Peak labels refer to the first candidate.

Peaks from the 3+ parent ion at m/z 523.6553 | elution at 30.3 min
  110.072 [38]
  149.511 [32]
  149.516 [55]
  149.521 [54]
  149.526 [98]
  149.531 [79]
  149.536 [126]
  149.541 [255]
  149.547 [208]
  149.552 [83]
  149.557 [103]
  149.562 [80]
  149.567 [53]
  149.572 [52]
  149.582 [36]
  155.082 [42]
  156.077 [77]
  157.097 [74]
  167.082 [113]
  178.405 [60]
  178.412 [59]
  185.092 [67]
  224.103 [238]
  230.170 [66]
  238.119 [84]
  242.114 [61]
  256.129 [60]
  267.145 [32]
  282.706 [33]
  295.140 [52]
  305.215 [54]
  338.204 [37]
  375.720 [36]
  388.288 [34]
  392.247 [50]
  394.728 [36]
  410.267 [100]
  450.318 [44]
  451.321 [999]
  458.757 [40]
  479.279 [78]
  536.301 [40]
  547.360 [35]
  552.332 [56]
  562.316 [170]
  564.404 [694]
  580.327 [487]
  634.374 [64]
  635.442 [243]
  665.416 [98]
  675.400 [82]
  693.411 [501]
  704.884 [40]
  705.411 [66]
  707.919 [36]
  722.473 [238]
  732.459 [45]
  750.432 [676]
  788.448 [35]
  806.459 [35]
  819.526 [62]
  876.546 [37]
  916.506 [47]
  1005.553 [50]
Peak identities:
451.321: y1
564.404: y2
750.432: b5
693.411: b4
580.327: b3
635.442: y3
722.473: y4
224.103: GPS-18 internal
562.316: b3-18
167.082: PS-18 internal
410.267: y5(2+)
665.416: a4
238.119: PSA-18 internal
675.400: b4-18
479.279: b2
157.097: PS-28 internal
185.092: PS internal
819.526: y5
242.114: GPS internal
256.129: PSA internal
552.332: a3
305.215: whole tag
392.247: b1
1005.553: b8
916.506: b7-18
155.082: GP internal
876.546: y6
282.706: y2(2+)
Call: [TMTpro]-SSTLGPSALK[TMTpro], 0.99
Modified residues: a TMTpro tag on the N-terminus and a TMTpro tag on K10 | Molecular formula: C57[13C]14H123N13[15N]4O21 | Theoretical neutral mass: 1567.9431 Da | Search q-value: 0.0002 | Source protein: DNA/RNA-binding protein KIN17 (KIN, O60870) | Neutral mass: 1567.944 Da | Stretches of unproven order: none

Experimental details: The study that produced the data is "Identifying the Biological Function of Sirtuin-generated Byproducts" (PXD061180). The material is from Homo sapiens. Sample details: strain: HCT116; material: cell lysate; extract: soluble fraction after 48-58 °C heat gradient; multiplexed treatments: water control, O-acetyl-ADP-ribose, ADP-ribose, nicotinamide, NAD, AMP (1 mM each). The proteins had been digested by trypsin. Spectra were recorded on Orbitrap Fusion Lumos using HCD fragmentation.